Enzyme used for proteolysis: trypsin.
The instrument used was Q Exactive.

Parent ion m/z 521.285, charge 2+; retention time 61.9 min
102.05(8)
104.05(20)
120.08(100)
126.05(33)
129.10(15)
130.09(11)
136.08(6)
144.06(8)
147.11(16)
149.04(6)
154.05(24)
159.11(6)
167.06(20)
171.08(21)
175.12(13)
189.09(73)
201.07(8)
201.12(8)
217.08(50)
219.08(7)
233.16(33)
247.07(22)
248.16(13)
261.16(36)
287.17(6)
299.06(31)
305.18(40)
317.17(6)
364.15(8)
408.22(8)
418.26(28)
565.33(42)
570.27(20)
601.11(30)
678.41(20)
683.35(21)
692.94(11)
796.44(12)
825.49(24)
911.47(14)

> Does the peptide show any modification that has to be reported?
No, none to report.

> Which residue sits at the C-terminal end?
Lysine, written K.

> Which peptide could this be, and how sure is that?
SEFLFLGTK (near certain)

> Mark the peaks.
mz,ion
102.05,imm(E)
120.08,imm(F)
129.10,y1-H2O
130.09,y1-NH3
147.11,y1
189.09,a2
201.12,y4-NH3^2+
217.08,b2
233.16,int. FL-CO
248.16,y2
261.16,int. FL
287.17,y3-H2O
305.18,y3
364.15,b3
408.22,int. FLF
418.26,y4
565.33,y5
678.41,y6
825.49,y7

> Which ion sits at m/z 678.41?
The peak at m/z 678.41 comes from y6, that is, the last 6 residues (LFLGTK), charge 1+.

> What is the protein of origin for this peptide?
Phosphoenolpyruvate-protein phosphotransferase (HMPREF9195_00301, A0AA87NU77, Treponema medium), residues 304 to 312.

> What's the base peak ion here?
m/z 120.08 is imm(F): the immonium ion of phenylalanine.

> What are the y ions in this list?
y1, y2, y3, y4, y5, y6 and y7.